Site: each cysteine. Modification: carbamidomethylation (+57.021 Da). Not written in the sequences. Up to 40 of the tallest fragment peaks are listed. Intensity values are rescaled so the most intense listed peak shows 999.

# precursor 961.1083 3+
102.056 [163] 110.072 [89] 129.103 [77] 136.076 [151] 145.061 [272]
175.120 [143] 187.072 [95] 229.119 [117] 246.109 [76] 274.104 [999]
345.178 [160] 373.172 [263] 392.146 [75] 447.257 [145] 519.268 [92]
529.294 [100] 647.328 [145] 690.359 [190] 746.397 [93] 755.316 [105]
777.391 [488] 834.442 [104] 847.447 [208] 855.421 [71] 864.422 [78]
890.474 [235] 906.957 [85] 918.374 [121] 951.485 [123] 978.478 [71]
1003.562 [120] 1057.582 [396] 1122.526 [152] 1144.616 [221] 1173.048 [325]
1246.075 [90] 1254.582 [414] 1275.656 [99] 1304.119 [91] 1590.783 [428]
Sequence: SGEVYTCQVEHPSMMSPLTVQWSAR with an M+1 precursor
Confidence: 90%
Close rivals: n/a
Formula: C123H190N34O40S3 | Calculated mass: 2879.3041 Da | Intensity explained: 75% | Source protein: HLA class II histocompatibility antigen, DR beta 4 chain (HLA-DRB4, P13762) | Position in protein: 196-220 | Measured neutral mass: 2880.303 Da (M+1 peak)
Labelled peaks: imm. E (102.056) | imm. H (110.072) | imm. Y (136.076) | b2 (145.061) | y1 (175.120) | internal-GE (187.072) | internal-EV (229.119) | a3 (246.109) | b3 (274.104) | a4 (345.178) | b4 (373.172) | y4 (519.268) | y9^2 (529.294) | y5 (647.328) | y6 (746.397) | y7 (847.447) | y15-18^2 (855.421) | y15^2 (864.422) | y17^2 (978.478) | y9 (1057.582) | y19^2 (1122.526) | y10 (1144.616) | y20^2 (1173.048) | y21-17^2 (1246.075) | y21^2 (1254.582) | y11 (1275.656) | y22^2 (1304.119) | y14 (1590.783)

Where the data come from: Sample from Homo sapiens. Sample conditions: material: bladder tissue; method: LC-MS/MS, Q Exactive HF. Digestion: trypsin. These are HCD spectra.